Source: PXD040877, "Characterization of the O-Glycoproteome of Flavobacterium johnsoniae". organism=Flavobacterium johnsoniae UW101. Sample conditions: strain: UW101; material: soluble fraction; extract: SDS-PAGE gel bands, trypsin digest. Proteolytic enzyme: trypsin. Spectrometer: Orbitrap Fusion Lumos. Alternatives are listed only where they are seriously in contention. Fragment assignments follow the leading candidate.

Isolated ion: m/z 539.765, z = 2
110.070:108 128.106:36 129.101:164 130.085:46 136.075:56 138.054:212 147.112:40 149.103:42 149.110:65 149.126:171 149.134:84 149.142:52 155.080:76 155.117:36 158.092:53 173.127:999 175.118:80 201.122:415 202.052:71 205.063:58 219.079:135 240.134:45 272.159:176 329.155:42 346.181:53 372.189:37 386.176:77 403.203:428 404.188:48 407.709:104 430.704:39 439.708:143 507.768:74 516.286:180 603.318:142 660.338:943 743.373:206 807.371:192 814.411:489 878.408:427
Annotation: 175.12 y1 +R | 346.18 y4 +GGG | 403.20 y5 +G | 516.29 y6 +I | 603.32 y7 +S | 660.34 y8 +G | 807.37 y9 +M[+15.9949] | 404.19 y9++ | 878.41 y10 +A | 439.71 y10++ | 201.12 b2 +TV | 272.16 b3 +A | 158.09 y1-NH3 | 329.16 y4-NH3 | 386.18 y5-NH3 | 743.37 y9-CH4SO | 372.19 y9-CH4SO++ | 814.41 y10-CH4SO | 407.71 y10-CH4SO++ | 430.70 y10-H2O++ | 173.13 a2 | 507.77 precursor-CH4SO++ | 205.06 int M[+15.9949]G | 219.08 int AM[+15.9949]
Best match: TVAM[+15.9949]GSIGGGGR
Reliability: very high, 99%
Elemental formula: C42H75N15O16S
Monoisotopic mass: 1077.5237 Da
Explained intensity: 81%
Cleavages seen: 8 of 11
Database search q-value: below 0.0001
Protein match: Histidine--tRNA ligase (hisS, A5F9R5)
Taxon: Flavobacterium johnsoniae
Neutral mass: 1077.515 Da
Order taken from the database: T1-V2